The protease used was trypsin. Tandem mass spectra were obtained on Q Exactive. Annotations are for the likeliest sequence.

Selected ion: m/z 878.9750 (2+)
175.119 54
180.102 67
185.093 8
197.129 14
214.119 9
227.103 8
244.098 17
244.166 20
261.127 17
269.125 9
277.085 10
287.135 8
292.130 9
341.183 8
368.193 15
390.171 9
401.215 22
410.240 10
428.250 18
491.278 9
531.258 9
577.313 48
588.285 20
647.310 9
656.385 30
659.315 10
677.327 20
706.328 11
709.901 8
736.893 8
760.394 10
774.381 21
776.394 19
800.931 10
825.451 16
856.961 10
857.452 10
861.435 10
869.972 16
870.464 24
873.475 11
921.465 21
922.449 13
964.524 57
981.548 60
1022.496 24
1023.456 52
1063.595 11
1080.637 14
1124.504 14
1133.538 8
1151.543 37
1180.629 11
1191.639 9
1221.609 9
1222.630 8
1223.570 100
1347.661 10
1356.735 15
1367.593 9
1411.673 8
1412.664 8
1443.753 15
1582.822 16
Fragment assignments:
m/z 175.119: y1 +R
m/z 401.215: y3 +PE
m/z 656.385: y5 +VR
m/z 981.548: y8 +PVE
m/z 491.278: y8++
m/z 736.893: y12++
m/z 800.931: y14++ +GA
m/z 214.119: b3 +VGG
m/z 677.327: b7
m/z 776.394: b8 +V
m/z 1356.735: b13
m/z 1582.822: b15 +PE
m/z 287.135: y2-NH3
m/z 964.524: y8-NH3
m/z 1063.595: y9-NH3
m/z 1191.639: y10-NH3
m/z 368.193: b5-H2O
m/z 531.258: b6-H2O
m/z 659.315: b7-H2O
m/z 869.972: precursor-H2O++
m/z 870.464: precursor-NH3++
Interpretation: VGGATYQVPVEVRPER (99%)
Chemical formula: C77H125N23O24; Calculated mass: 1755.9268 Da; Cleavages seen: 8 of 15; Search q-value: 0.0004